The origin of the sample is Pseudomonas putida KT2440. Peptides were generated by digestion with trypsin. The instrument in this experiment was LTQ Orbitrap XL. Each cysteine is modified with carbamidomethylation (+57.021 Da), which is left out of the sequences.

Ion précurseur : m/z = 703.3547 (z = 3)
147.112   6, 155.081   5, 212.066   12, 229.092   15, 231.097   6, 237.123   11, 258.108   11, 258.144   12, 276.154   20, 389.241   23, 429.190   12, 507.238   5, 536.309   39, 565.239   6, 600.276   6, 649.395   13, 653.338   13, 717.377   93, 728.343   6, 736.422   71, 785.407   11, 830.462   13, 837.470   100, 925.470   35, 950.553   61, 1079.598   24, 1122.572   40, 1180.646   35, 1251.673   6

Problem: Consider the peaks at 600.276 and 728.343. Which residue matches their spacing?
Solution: That is a gap of 128.067, so it matches glutamine (Q) (residue mass 128.059).

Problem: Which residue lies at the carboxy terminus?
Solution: Lysine, written K.

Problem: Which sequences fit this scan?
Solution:
1. NNGGGSLQEATELTSLFIEK, probability 0.99

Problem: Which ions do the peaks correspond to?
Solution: 147.112 = y1 | 212.066 = b2-17 | 229.092 = b2 | 231.097 = int(TE) | 258.108 = int(QE) | 258.144 = y2-18 | 276.154 = y2 | 389.241 = y3 | 536.309 = y4 | 600.276 = b7 | 649.395 = y5 | 728.343 = b8 | 736.422 = y6 | 837.470 = y7 | 950.553 = y8 | 1079.598 = y9 | 1180.646 = y10 | 1251.673 = y11